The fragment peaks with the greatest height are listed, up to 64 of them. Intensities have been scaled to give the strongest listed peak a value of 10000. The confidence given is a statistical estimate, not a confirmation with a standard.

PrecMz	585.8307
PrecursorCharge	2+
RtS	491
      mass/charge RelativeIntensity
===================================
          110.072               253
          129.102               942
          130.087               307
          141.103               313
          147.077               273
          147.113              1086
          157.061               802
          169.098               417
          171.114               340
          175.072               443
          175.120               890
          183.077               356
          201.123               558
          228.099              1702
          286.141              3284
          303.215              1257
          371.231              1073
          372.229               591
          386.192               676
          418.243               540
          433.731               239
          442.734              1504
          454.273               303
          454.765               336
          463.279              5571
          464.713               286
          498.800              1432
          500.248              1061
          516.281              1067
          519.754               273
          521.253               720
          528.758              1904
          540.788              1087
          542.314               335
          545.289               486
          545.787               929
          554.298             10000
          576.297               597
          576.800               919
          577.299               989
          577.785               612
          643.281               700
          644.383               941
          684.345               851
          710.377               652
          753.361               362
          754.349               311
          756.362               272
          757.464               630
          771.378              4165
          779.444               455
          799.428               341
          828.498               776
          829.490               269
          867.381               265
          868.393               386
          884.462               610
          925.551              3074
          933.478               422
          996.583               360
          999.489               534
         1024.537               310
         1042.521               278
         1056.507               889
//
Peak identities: 147.11 y1 +K, 372.23 y3 +PQ, 516.28 y5 +GS, 644.38 y6 +K, 757.46 y7 +L, 828.50 y8 +A, 925.55 y9 +P, 463.28 y9++, 996.58 y10 +A, 498.80 y10++, 542.31 y11++ +S, 175.07 b2 +SS, 799.43 b9, 1024.54 b11 +PQ, 129.10 y1-H2O, 130.09 y1-NH3, 454.27 y9-H2O++, 454.77 y9-NH3++, 157.06 b2-H2O, 228.10 b3-H2O, 147.08 a2
First choice: SSAPALKGSPQK
ID confidence: confident
PTMs: none; Calculated mass: 1169.6404 Da; Intensity explained: 33%; Cleavages seen: 9 of 11; From protein: Small ribosomal subunit protein uS12 (rpsL, A0A1M6LZD3); Residues: 19-30; Measured neutral mass: 1169.647 Da
Probably mixed in: LGDISEHDRK [z=2] - 171.11 b2, 286.14 b3, 303.22 y2, 418.24 y3, 684.35 y5, 771.38 y6, 884.46 y7, 999.49 y8, 1056.51 y9

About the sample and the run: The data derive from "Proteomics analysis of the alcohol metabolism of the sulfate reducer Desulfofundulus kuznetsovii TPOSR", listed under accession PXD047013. Derived from Desulfofundulus sp. TPOSR. Sample conditions: strain: TPOSR (DSM 110707); genome: GCF_011393055.1; material: cells; treatment: lactate (20 mM) as electron donor; time: mid-exponential phase. Digestion protease: trypsin. The fragmentation method was HCD, and the measurements were made on Orbitrap Exploris 480.